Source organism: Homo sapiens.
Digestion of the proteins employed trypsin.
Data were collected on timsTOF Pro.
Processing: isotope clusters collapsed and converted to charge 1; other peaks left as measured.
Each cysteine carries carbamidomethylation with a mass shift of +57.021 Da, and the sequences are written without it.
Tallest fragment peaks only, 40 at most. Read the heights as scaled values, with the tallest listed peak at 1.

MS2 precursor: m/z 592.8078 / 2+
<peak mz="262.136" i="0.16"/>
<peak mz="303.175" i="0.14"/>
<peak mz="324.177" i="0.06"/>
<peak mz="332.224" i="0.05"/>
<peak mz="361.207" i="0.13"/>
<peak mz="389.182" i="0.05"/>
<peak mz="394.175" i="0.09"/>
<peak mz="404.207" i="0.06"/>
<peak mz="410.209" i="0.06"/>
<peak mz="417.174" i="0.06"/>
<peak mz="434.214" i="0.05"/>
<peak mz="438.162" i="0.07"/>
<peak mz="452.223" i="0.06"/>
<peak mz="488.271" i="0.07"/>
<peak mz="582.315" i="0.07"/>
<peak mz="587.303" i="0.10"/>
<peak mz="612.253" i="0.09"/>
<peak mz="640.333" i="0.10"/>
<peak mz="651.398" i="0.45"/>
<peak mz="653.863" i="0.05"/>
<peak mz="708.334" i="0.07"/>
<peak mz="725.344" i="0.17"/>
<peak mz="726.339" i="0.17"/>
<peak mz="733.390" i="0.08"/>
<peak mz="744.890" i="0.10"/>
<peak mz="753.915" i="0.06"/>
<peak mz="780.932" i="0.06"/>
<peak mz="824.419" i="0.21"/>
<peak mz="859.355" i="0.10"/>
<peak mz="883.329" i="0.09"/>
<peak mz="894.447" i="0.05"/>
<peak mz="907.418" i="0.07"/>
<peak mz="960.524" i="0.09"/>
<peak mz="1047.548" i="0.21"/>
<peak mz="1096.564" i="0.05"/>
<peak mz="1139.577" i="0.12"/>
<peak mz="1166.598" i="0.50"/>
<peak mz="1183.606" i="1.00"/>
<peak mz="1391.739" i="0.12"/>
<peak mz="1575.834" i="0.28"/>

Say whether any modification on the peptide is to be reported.
None to report.

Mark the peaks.
- 262.14: y2 +DK
- 361.21: y3 +V
- 733.39: y6 +CLV
- 960.52: y8 +VQ
- 1047.55: y9 +S
- 452.22: b4
- 612.25: b5 +C
- 725.34: b6 +L
- 824.42: b7 +V
- 434.21: b4-H2O

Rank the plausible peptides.
#1 HSVQCLVVDK 0.99

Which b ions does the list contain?
b4, b5, b6 and b7.

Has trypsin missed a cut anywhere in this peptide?
No, none.